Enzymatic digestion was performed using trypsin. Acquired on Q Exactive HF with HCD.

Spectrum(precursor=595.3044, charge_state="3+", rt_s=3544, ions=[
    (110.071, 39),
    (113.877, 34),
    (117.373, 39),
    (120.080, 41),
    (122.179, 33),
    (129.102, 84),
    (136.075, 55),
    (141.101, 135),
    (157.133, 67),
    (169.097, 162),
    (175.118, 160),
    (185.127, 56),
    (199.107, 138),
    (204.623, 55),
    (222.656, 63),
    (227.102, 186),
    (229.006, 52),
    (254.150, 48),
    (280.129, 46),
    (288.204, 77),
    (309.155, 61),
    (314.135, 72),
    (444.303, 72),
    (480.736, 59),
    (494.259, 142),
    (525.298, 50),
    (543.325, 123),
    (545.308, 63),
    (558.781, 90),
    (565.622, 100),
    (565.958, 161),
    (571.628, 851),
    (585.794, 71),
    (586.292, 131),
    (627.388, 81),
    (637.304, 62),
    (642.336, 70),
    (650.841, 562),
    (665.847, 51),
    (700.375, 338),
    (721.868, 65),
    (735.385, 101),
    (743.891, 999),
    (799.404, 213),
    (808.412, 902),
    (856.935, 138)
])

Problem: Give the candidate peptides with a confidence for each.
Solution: APESVLAEHYQDLRR
Chance of being right: 99%

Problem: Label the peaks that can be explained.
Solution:
110.07: immonium H
136.08: immonium Y
141.10: a2
157.13: LA-28 internal
169.10: b2
175.12: y1
185.13: LA internal
199.11: PE-28 internal
222.66: y3^2+
227.10: PE internal
280.13: b3-18
314.14: PES internal
444.30: y3
494.26: y7^2+
558.78: y8^2+
571.63: y14^3+
650.84: y10^2+
700.38: y11^2+
735.39: y12-17^2+
743.89: y12^2+
799.40: y13-18^2+
808.41: y13^2+
856.94: y14^2+